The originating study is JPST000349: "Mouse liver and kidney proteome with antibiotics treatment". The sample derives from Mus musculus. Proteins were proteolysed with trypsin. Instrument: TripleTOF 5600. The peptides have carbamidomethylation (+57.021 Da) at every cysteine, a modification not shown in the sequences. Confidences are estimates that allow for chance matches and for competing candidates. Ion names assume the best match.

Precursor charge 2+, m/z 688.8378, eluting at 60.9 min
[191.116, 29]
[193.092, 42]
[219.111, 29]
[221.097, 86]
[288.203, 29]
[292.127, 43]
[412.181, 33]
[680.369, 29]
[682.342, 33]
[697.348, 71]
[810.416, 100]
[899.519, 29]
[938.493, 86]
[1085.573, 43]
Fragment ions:
mz,ion
288.203,y2 +LR
810.416,y6
938.493,y7 +Q
292.127,b3 +GYA
Peptide: GYAFQIYMDLR 90%
Modifications: none; Explained intensity: 38%; Bonds covered: 4 of 10; Source protein: Meprin A subunit beta (Mep1b, Q61847); Protein positions: 459-469; Precursor neutral mass: 1375.661 Da; Order not fixed by the main ion series: G1-A3, I6-D9, L10-R11